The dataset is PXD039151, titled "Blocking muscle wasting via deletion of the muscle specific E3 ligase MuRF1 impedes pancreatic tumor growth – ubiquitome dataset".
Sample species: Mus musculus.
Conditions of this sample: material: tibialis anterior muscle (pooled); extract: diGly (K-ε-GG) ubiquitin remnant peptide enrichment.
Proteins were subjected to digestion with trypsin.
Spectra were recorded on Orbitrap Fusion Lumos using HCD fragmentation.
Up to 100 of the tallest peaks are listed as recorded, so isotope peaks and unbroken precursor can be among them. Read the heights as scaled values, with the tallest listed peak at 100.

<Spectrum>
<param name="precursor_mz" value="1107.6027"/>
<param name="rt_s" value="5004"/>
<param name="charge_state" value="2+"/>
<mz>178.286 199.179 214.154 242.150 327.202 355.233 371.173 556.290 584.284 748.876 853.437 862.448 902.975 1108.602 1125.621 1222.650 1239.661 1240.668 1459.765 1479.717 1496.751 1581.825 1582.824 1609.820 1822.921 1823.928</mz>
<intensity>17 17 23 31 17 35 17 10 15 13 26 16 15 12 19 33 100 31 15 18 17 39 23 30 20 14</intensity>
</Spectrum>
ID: QLLLTADDRVNPC(+57.02)IGGVILF
Posterior probability: 90%
Precursor mass error: +1.4 ppm | Matched intensity: 91% | Bonds covered: 9 of 19 | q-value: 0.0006 | Termini: one end was not made by the enzyme | Order taken from the database: Q1-L2, L4-D7, D8-V10, P12-C13, I18-F20
Identified fragments:
ion	m/z
y13	1459.765
b2	242.150
b3	355.233
b10	1125.621
b11	1239.661
b13	1496.751
b13^2	748.876
b14	1609.820
b16^2	862.448
b17	1822.921
b8-NH3	853.437
b11-NH3	1222.650
b13-NH3	1479.717
b17-H2O^2	902.975
a2	214.154
a14	1581.825
internal-IGGV	327.202
internal-PC(+57.02)I	371.173
internal-PC(+57.02)IGGV	584.284
b11+i	1240.668
a14+i	1582.824
b17+i	1823.928